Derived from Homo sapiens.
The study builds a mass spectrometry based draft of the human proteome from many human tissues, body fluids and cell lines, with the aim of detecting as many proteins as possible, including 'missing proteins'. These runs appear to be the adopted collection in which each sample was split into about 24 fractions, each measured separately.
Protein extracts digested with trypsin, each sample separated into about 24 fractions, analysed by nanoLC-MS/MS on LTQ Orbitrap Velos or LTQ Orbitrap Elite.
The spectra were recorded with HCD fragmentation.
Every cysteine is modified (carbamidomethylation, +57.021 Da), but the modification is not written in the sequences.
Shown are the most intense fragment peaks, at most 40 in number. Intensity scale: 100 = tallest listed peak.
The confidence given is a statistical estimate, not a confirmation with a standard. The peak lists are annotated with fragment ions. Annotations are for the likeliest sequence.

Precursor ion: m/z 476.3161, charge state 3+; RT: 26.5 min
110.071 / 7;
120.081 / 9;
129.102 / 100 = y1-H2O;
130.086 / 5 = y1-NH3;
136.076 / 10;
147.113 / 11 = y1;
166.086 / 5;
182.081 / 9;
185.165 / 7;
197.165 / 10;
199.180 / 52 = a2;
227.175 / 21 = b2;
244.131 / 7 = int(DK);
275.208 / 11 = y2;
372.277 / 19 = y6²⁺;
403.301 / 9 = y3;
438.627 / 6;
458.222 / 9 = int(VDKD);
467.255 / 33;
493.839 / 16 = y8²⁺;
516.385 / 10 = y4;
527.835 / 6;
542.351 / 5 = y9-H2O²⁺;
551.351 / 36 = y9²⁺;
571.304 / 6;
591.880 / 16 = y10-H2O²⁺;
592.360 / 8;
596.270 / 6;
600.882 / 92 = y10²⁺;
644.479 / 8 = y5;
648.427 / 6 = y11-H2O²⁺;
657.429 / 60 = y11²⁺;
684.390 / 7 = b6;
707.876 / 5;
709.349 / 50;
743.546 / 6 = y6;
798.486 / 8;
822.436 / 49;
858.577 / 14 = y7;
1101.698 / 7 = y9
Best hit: ILVDKDVKIKKK (confidence 99%)
Calculated mass: 1425.9283 Da; Precursor error: -1.3 ppm; Backbone bonds with an ion: 11 of 11; Organism: Homo sapiens; Neutral mass: 1425.926 Da; Order not shown by the fragments: none